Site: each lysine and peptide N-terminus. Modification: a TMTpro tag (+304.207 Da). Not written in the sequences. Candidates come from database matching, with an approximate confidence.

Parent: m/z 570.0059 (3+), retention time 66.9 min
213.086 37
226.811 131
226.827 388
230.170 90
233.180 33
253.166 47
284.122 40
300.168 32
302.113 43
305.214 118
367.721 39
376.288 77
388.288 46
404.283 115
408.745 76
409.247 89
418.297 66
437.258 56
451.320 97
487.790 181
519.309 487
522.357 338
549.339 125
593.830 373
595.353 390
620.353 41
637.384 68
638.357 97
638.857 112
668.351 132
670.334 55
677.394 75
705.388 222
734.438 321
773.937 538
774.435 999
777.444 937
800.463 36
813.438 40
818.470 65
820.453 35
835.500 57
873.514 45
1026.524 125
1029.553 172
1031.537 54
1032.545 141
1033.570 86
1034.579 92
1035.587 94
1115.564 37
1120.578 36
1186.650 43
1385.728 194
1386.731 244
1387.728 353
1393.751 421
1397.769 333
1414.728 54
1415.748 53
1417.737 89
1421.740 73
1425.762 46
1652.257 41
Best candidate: VDWLRPDAK
Estimated probability: 99%
Could also be: n/a
Precursor error: -0.4 ppm | Matched intensity: 32% | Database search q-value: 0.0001 | From protein: S-adenosylmethionine synthase (metK, Q6MPK2) | Position in protein: 158-166 | Precursor neutral mass: 1706.996 Da | Stretches of unproven order: none
Interpreted peaks:
213.086 37 none
226.811 131 none
226.827 388 none
230.170 90 none
233.180 33 none
253.166 47 y2-NH3^2+
284.122 40 internal-PDA
300.168 32 none
302.113 43 none
305.214 118 tag ion
367.721 39 y4^2+
376.288 77 a1
388.288 46 none
404.283 115 b1
408.745 76 none
409.247 89 none
418.297 66 none
437.258 56 y5-NH3^2+
451.320 97 y1
487.790 181 b5^2+
519.309 487 b2
522.357 338 y2
549.339 125 none
593.830 373 b7^2+
595.353 390 y7^2+
620.353 41 y3-NH3
637.384 68 y3
638.357 97 none
638.857 112 none
668.351 132 none
670.334 55 none
677.394 75 a3
705.388 222 b3
734.438 321 y4
773.937 538 none
774.435 999 none
777.444 937 none
800.463 36 b4-H2O
813.438 40 none
818.470 65 b4
820.453 35 none
835.500 57 none
873.514 45 y5-NH3
1026.524 125 none
1029.553 172 none
1031.537 54 none
1032.545 141 none
1033.570 86 none
1034.579 92 none
1035.587 94 none
1115.564 37 none
1120.578 36 none
1186.650 43 b7
1385.728 194 none
1386.731 244 none
1387.728 353 none
1393.751 421 none
1397.769 333 none
1414.728 54 none
1415.748 53 none
1417.737 89 none
1421.740 73 none
1425.762 46 none
1652.257 41 none

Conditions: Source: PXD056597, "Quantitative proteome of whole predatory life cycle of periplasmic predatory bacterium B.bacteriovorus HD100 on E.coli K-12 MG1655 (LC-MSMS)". This one is from Bdellovibrio bacteriovorus HD100. Sample conditions: strain: HD100 and K-12 MG1655; material: cell pellet; genotype: wild type; medium: Ca/HEPES buffer. The digestion used trypsin. Which instrument? Orbitrap Fusion Lumos.